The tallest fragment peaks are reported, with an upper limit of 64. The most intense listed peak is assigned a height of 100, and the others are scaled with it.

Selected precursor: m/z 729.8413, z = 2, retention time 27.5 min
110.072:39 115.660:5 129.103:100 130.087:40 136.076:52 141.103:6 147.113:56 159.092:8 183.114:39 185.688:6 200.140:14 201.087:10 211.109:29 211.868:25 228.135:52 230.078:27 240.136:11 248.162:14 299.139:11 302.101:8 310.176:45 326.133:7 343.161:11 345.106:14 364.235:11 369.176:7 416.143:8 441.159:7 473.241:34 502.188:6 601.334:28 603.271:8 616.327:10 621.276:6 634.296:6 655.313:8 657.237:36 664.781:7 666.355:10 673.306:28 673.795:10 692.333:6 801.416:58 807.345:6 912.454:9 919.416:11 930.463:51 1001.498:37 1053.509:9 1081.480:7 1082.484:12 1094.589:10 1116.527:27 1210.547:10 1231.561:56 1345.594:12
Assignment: LNDDAEAEKYYK
Est. probability: 0.99
PTMs: none
Molecular formula: C64H95N15O24
Error: +0.4 ppm
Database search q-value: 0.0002
Taxon: Clostridioides difficile
Residues whose order the peaks leave open: A7-E8
Annotated peaks: 147.11 [y1], 310.18 [y2], 473.24 [y3], 601.33 [y4], 801.42 [y6], 930.46 [y7], 1001.50 [y8], 1116.53 [y9], 1231.56 [y10], 1345.59 [y11], 673.31 [y11(2+)], 228.14 [b2], 343.16 [b3], 129.10 [y1-H2O], 130.09 [y1-NH3], 912.45 [y7-H2O], 664.78 [y11-NH3(2+)], 211.11 [b2-NH3], 326.13 [b3-NH3], 441.16 [b4-NH3], 200.14 [a2], 201.09 [int AE], 230.08 [int ND], 302.10 [int DDA], 345.11 [int NDD], 416.14 [int NDDA], 136.08 [immonium Y]

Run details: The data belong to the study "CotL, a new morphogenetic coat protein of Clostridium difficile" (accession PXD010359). The sample was sourced from Clostridioides difficile 630. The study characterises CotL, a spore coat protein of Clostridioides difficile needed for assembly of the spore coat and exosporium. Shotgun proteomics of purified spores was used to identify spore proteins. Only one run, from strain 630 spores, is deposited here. Conditions of this sample: strain: 630; material: spores; extract: total spore proteins, urea 8 M. Digested with trypsin. These are HCD spectra acquired on Q Exactive HF.